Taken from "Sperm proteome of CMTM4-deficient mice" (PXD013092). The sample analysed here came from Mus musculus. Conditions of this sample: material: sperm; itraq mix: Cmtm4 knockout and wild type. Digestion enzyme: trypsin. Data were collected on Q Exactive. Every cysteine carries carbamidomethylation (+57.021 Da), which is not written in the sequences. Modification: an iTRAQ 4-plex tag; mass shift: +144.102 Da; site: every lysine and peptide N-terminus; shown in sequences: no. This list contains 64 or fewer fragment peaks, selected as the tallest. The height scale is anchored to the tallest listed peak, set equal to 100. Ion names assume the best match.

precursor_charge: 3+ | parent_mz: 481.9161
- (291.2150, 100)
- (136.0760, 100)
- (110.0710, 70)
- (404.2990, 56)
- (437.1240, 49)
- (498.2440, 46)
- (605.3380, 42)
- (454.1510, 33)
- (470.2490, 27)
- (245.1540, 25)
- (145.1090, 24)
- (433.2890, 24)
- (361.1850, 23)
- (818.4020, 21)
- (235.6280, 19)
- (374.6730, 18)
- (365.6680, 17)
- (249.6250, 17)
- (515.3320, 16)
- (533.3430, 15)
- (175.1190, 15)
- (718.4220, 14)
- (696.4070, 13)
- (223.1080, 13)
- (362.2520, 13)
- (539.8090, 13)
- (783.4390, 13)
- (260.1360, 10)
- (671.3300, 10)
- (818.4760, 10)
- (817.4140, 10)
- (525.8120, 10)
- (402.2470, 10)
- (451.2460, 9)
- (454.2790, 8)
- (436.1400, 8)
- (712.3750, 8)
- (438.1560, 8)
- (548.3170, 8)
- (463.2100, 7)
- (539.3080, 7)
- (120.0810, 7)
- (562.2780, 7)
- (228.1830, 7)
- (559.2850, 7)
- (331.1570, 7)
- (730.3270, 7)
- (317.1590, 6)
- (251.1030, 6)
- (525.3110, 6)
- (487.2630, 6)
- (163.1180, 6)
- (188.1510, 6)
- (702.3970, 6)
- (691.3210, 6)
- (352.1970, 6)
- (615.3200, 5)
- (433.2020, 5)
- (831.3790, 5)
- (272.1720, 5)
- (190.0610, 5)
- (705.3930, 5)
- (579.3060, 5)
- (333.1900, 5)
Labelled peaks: y1 +K (291.22), y2 +L (404.30), y3 +E (533.34), y4 +Y (696.41), y5 +S (783.44), b2 +SE (361.19), b3 +H (498.24), b3++ (249.63), b4++ +Y (331.16), b5++ +S (374.67), y3-H2O (515.33), b5-H2O (730.33), b5-H2O++ (365.67), a2 (333.19), a3 (470.25), internal YS-CO (223.11), internal YS (251.10), Imm-H (110.07), Imm-Y (136.08), cleaved tag (145.11)
Plausible peptides:
* SEHYSYELK, probability 0.99
Molecular formula: C60[13C]6H98N14[15N]2O20
Error: -1.4 ppm
Share of listed intensity explained: 54%
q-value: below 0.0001
Measured neutral mass: 1442.726 Da